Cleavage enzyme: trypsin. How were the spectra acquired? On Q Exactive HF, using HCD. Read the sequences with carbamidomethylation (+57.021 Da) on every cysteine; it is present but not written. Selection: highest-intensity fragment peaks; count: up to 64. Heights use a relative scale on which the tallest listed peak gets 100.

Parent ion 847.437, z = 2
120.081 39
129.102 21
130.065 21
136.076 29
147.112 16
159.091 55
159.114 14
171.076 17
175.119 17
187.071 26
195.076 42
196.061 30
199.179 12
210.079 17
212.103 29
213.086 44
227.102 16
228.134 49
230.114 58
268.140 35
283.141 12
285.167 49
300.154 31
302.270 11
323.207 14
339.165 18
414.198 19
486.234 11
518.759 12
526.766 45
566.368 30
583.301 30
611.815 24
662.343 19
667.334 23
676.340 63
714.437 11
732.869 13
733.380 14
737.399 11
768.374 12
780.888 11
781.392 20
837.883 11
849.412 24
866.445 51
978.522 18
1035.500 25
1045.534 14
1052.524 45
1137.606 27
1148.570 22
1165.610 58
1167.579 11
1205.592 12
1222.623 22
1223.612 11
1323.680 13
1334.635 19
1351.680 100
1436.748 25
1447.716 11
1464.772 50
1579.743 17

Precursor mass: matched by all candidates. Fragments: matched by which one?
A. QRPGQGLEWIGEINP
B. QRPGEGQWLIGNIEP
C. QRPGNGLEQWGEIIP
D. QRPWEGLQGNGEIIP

A (QRPGQGLEWIGEINP). Matched b and y ions by option: 14 for A, 7 for B, 2 for C and 4 for D.

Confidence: confident
Ion assignments: 230.114 -> y2, 285.167 -> b2, 737.399 -> b7, 866.445 -> b8, 1052.524 -> b9, 526.766 -> b9^2+, 1165.610 -> b10, 583.301 -> b10^2+, 1222.623 -> b11, 611.815 -> b11^2+, 1351.680 -> b12, 676.340 -> b12^2+, 1464.772 -> b13, 732.869 -> b13^2+, 212.103 -> y2-18, 213.086 -> y2-17, 268.140 -> b2-17, 849.412 -> b8-17, 1035.500 -> b9-17, 1148.570 -> b10-17, 1205.592 -> b11-17, 1334.635 -> b12-17, 667.334 -> b12-18^2+, 1447.716 -> b13-17, 780.888 -> b14-18^2+, 781.392 -> b14-17^2+, 1137.606 -> a10, 1323.680 -> a12, 187.071 -> internal GE, 228.134 -> internal IN, 283.141 -> internal PGQ, 300.154 -> internal GLE, 414.198 -> internal GEIN, 486.234 -> internal GLEW, 159.091 -> immonium W